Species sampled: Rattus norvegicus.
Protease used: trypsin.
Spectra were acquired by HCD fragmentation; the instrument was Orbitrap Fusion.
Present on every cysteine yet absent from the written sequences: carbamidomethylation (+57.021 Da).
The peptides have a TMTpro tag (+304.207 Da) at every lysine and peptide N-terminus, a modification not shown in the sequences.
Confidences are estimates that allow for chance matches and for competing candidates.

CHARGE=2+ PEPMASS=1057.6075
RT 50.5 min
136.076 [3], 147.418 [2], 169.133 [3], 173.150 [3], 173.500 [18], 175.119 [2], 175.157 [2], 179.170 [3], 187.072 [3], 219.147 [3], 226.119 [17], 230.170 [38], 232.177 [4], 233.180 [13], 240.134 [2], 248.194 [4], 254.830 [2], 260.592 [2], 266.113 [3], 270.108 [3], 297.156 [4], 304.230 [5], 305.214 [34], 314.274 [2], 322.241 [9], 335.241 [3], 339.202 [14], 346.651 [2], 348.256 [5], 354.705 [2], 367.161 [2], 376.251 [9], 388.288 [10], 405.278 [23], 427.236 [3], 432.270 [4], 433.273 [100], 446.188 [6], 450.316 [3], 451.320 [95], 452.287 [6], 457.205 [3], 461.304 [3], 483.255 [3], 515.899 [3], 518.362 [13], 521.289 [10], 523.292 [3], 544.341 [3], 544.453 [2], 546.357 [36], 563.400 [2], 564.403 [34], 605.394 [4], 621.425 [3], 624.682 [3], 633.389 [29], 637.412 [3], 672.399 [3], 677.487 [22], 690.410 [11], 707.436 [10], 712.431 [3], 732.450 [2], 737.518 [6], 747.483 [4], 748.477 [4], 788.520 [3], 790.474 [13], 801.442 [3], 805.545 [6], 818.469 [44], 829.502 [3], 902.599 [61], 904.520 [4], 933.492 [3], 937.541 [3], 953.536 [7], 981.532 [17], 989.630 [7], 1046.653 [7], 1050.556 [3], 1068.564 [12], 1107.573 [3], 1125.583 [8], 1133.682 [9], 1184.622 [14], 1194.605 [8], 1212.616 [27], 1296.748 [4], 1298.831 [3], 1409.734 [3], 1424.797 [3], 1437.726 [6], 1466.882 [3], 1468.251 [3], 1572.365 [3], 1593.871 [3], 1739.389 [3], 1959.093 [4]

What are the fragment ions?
[(136.076, "imm(Y)"), (226.119, "internal-PQ"), (305.214, "whole tag"), (339.202, "internal-PQL"), (405.278, "a_1"), (433.273, "b_1"), (451.320, "y_1"), (452.287, "internal-PQLL"), (518.362, "a_2"), (546.357, "b_2"), (564.403, "y_2"), (605.394, "a_3"), (633.389, "b_3"), (672.399, "b_4-H2O"), (677.487, "y_3"), (690.410, "b_4"), (788.520, "y_4-NH3"), (790.474, "a_5"), (801.442, "b_5-NH3"), (805.545, "y_4"), (818.469, "b_5"), (902.599, "y_5"), (953.536, "a_6"), (981.532, "b_6"), (989.630, "y_6"), (1046.653, "y_7"), (1050.556, "b_7-H2O"), (1068.564, "b_7"), (1107.573, "b_8-H2O"), (1125.583, "b_8"), (1133.682, "y_8"), (1184.622, "a_9"), (1194.605, "b_9-H2O"), (1212.616, "b_9"), (1296.748, "y_9"), (1409.734, "a_11"), (1424.797, "y_10"), (1437.726, "b_11")]

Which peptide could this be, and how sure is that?
QISGQYSGSPQLLK
ID confidence: secure

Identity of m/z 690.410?
The signal at m/z 690.410 is annotated b_4: the first 4 residues (QISG), charge 1+.